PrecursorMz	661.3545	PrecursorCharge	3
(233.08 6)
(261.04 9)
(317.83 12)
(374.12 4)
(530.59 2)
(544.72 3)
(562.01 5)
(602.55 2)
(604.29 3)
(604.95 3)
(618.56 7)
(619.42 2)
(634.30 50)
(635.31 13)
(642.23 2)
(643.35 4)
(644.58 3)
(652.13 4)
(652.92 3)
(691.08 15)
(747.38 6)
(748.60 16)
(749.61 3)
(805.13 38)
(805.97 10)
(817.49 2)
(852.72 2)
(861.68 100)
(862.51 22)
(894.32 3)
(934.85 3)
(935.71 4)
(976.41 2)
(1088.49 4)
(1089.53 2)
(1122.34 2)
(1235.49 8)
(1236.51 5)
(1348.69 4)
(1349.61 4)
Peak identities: 861.68: y14^2+ or b14^2+, 634.30: y5, 805.13: y13^2+ or b13^2+, 748.60: y12^2+, 691.08: y11^2+, 635.31: y5 isotope, 317.83: y5^2+, 261.04: y2 or b2, 1235.49: b10, 747.38: y6, 233.08: a2, 1236.51: b10 isotope, 1348.69: b11, 1088.49: b9, 1349.61: b11 isotope, 934.85: y15^2+, 544.72: b9^2+, 894.32: y7, 1089.53: b9 isotope
Candidate: LFILDYHDAFIPYLNK (confidence 99%)
Modified residues: none
Elemental formula: C98H140N20O24
Error: +3.4 ppm
Explained intensity: 77%
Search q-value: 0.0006
Stretches of unproven order: F2-L4, Y6-A9, P12-K16

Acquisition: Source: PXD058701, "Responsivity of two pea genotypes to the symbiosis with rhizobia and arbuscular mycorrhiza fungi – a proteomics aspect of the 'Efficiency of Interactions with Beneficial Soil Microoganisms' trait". The sample was sourced from Lathyrus oleraceus. Sample conditions: strain: k-3358 (low responsive); material: root; treatment: Rhizobium leguminosarum bv. viciae RCAM 1026 + arbuscular mycorrhizal fungi; time: 4 weeks growth; medium: non-sterile soil. The protease used was trypsin. Peptides were fragmented with CID and the spectra were recorded on LTQ Orbitrap. Fragments were measured at unit resolution, so match them within 0.5 m/z.